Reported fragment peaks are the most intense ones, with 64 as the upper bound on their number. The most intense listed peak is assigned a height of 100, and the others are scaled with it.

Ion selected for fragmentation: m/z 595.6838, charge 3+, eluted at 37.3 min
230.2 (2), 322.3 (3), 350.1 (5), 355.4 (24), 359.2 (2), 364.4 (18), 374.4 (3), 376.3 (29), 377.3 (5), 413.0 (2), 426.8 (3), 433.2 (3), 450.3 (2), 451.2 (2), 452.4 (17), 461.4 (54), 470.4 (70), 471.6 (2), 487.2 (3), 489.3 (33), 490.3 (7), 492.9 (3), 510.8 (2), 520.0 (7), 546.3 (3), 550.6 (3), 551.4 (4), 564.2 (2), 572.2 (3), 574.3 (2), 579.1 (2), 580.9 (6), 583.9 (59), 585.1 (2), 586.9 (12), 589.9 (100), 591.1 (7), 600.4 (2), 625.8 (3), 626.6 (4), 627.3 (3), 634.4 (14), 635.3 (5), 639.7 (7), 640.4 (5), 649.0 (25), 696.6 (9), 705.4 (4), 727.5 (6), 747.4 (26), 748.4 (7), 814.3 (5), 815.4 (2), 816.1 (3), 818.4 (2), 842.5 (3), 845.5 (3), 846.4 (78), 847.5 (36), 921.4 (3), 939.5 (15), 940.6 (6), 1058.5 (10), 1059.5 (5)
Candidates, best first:
* (+229.16)-EQFLVPDHTIK(+229.16)	very high
Modifications: a TMT 6/10/11-plex tag on the N-terminus and a TMT 6/10/11-plex tag on K11
Elemental formula: C77[13C]8H135N17[15N]2O22
Mass error: +3.2 ppm
Intensity explained: 70%
Backbone bonds with an ion: 8 of 10
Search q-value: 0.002
Protein match: Glucose-induced degradation protein 4 homolog (GID4, Q8IVV7)
Location: 237-247
Organism: Homo sapiens
Measured neutral mass: 1784.030 Da
Residues whose order the peaks leave open: E1-Q2, H8-T9
What each peak is:
364.4 → y4++
376.3 → y1+
377.3 → y1+ M+1
461.4 → y6-H2O++
470.4 → y6++
487.2 → b2+
489.3 → y2+
490.3 → y2+ M+1
589.9 → precursor-H2O+++
634.4 → b3+
635.3 → b3+ M+1
649.0 → b9++
696.6 → b10-H2O++
727.5 → y4+
747.4 → b4+
748.4 → b4+ M+1
842.5 → y5+
846.4 → b5+
847.5 → b5+ M+1
939.5 → y6+
940.6 → y6+ M+1
1058.5 → b7+
1059.5 → b7+ M+1

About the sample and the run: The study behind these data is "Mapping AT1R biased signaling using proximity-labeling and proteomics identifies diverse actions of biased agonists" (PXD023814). Biological source: Homo sapiens. Conditions of this sample: material: cells (streptavidin-enriched proximity-labeled proteins); genotype: doxycycline-inducible AT1R-APEX overexpression; extract: biotin-streptavidin enrichment; method: TMT multiplexed labeling, Orbitrap. The peptides result from digestion with trypsin. Fragmented using CID. Fragment m/z values are accurate only to about 0.5.